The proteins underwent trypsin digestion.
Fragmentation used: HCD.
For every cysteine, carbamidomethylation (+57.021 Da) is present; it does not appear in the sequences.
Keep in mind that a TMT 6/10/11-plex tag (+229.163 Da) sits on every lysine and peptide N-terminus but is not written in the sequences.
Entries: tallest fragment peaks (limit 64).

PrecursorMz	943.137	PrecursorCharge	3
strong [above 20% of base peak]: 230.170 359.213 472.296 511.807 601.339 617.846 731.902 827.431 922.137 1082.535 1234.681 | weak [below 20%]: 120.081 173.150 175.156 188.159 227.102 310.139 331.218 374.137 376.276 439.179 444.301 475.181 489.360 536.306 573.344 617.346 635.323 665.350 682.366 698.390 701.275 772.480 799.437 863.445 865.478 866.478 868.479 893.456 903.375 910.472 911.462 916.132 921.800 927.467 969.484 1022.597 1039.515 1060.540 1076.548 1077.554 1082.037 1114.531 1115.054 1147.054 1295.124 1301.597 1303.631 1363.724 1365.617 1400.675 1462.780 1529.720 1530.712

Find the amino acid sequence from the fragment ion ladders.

The precursor ion at m/z 943.137 carries charge 3+, so its neutral mass is 2826.389 Da.

With water plus a proton (19.018) as the starting point, the y ladder from the C-terminus reads:
y1 376.276: +357.258 = K(+229.16)
y2 536.306: +160.030 = C(+57.02)
y3 665.350: +129.044 = E
y4 1022.597: +357.247 = K(+229.16)
y6 1234.681: +212.084 = a gap that could be D + P
y7 1363.724: +129.043 = E
y8 1462.780: +99.056 = V
Last y ion to whole peptide (MH+): 1364.62 = unidentified residues

Start at 1.007 (a proton) and follow the b series from the N-terminus:
b1 359.213: +358.206 = E with the terminal +229.16
b2 472.296: +113.083 = L/I
b3 601.339: +129.043 = E
b4 698.390: +97.051 = P
b5 827.431: +129.041 = E
b? 1365.617: +538.186 = unidentified residues

Result: ELEPE<gap 538.186>VE<gap 212.084>KECK, incomplete where a mass is shown. Mass does not tell L from I, so L stands for either.

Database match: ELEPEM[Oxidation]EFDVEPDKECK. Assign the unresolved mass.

M[Oxidation]EFD weighs 538.173, for the gap of 538.186.
PD weighs 212.080, for the gap of 212.084.
Whole peptide: calculated 2826.391 Da, measured 2826.389.

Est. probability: 99%
Peak labels:
  601.34 b3
  230.17 cleaved tag
  617.85 y6(2+)
  359.21 b1
  511.81 y4(2+)
  472.30 b2
  1234.68 y6
  827.43 b5
  1082.54 b14(2+) isotope
  731.90 y8(2+)
  573.34 a3
  331.22 a1
  536.31 y2
  376.28 y1
  1039.52 b7-64
  1022.60 y4
  682.37 y7(2+)
  799.44 a5
  1082.04 b14(2+)
  921.80 precursor-64(3+)
  444.30 a2
  1530.71 b11-64 isotope
  374.14 PEM[Oxidation] internal
  665.35 y3
  227.10 EP internal
  1363.72 y7
  910.47 b6-64
  1529.72 b11-64
  120.08 F immonium
  698.39 b4
  1400.68 b10-64
  1462.78 y8
  927.47 y11(2+)
  1365.62 b9